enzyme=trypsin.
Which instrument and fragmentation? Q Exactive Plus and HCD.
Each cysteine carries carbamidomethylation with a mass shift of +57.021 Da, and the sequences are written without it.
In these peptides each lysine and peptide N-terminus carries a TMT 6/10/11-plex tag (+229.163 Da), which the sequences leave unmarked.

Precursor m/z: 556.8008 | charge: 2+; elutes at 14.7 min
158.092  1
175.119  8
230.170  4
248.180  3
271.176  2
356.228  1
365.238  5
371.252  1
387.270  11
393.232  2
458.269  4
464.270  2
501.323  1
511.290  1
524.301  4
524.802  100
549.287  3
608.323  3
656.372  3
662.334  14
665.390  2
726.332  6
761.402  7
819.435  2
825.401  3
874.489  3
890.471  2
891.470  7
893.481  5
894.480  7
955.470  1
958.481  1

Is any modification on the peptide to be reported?
Yes. The peptide carries the following: oxidation on M3.

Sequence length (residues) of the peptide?
It contains 7 residues.

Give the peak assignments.
- y1-NH3, 158.092
- y1, 175.119
- tag ion, 230.170
- y2-NH3, 271.176
- a1, 365.238
- y3, 387.270
- b1, 393.232
- b2, 464.270
- prec-CH4SO 2+, 524.802
- y6-CH4SO, 656.372
- b4-CH4SO, 662.334
- b4, 726.332
- b5-CH4SO, 761.402
- b5, 825.401
- b6-CH4SO, 874.489

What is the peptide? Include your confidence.
YAM(+15.99)DVIR, probability 0.99

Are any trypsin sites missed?
Missed cleavages: none.

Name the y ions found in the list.
y1 and y3.

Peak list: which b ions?
b1, b2, b4 and b5.

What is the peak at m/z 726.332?
The ion observed at m/z 726.332 is b4. It represents the first 4 residues (YAMD), charge 1+.